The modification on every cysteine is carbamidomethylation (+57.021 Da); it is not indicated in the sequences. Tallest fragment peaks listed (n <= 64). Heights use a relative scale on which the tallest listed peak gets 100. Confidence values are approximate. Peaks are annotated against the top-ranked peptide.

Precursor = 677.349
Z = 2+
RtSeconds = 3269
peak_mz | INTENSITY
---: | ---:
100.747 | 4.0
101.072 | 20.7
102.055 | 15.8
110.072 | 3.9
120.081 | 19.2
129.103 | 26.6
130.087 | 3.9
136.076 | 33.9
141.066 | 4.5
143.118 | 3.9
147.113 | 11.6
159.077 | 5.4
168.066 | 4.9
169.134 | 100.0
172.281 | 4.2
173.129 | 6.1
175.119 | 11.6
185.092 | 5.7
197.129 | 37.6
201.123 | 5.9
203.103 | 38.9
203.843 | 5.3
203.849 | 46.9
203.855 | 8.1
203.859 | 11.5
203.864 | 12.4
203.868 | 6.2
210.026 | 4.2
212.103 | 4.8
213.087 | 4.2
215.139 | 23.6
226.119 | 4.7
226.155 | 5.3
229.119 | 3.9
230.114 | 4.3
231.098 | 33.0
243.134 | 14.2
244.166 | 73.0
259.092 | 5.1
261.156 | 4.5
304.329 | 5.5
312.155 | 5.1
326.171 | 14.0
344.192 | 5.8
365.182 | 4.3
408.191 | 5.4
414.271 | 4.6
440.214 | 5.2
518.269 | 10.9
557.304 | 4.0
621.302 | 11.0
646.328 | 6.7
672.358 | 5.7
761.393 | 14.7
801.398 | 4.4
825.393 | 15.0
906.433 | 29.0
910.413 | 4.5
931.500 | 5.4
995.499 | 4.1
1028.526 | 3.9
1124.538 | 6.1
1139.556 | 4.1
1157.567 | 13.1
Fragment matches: [(147.113, "y1+"), (244.166, "y2+"), (414.271, "y4+"), (672.358, "y6+"), (801.398, "y7+"), (1028.526, "y9+"), (1157.567, "y10+"), (197.129, "b2+"), (326.171, "b3+"), (440.214, "b4+"), (129.103, "y1-H2O+"), (130.087, "y1-NH3+"), (226.155, "y2-H2O+"), (1139.556, "y10-H2O+"), (169.134, "a2+"), (102.055, "imm E")]
Likeliest peptide: PVENLEEEGLPK
Certainty: confident, 99%
Runners-up: none
Elemental formula: C59H96N14O22 | Share of listed intensity explained: 39% | Bond coverage: 8 of 11 | Residues whose order the peaks leave open: P1-V2, G9-L10

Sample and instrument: Digestion of the proteins employed trypsin. Tandem mass spectra were obtained on Q Exactive.